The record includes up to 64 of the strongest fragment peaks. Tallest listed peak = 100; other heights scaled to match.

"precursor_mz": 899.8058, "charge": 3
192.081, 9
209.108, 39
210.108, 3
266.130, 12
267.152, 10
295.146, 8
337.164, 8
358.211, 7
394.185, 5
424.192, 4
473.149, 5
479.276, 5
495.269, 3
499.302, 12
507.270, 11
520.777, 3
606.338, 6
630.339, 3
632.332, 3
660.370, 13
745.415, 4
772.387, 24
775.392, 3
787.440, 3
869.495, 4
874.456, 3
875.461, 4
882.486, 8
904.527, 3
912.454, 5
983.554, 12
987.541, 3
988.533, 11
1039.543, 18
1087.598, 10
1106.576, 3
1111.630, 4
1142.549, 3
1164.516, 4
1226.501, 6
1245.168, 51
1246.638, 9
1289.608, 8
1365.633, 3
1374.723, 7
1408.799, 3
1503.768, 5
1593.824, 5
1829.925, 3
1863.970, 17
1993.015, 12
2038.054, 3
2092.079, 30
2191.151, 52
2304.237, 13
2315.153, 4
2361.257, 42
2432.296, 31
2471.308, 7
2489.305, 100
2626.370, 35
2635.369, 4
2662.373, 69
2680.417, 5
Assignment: AHGAGIVVEGGRPVGVVTEHDLTGVDR [confident]
Modifications: none
Molecular formula: C115H189N37O38
Error: -1.4 ppm
Share of listed intensity explained: 56%
From protein: GMP reductase (guaB3, A0ABY3ZAC7)
Position in protein: 119-145
Species: Streptomyces rimosus
Neutral mass: 2696.396 Da
Stretches of unproven order: P13-V17, T18-E19, L22-R27
What each peak is: 2489.305 [y25], 2191.151 [y21], 1245.168 [y25^2], 2361.257 [y23], 2626.370 [y26], 2432.296 [y24], 2092.079 [y20], 1863.970 [y18], 660.370 [y6], 2304.237 [y22], 1993.015 [y19], 507.270 [b6], 337.164 [b4], 2471.308 [y25-H2O], 606.338 [b7], 1593.824 [y15], 394.185 [b5], 479.276 [a6], 912.454 [y8], 875.461 [y16^2], 1142.549 [y10], 2038.054 [b21], 775.392 [y7]

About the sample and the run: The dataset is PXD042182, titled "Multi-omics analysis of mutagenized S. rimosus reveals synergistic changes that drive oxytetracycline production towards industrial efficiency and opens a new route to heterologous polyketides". The material is from Streptomyces rimosus subsp. rimosus. Sample conditions: material: cells. Digestion protease: trypsin. MS instrument: Q Exactive HF. Processing: isotope clusters collapsed and converted to charge 1; other peaks left as measured.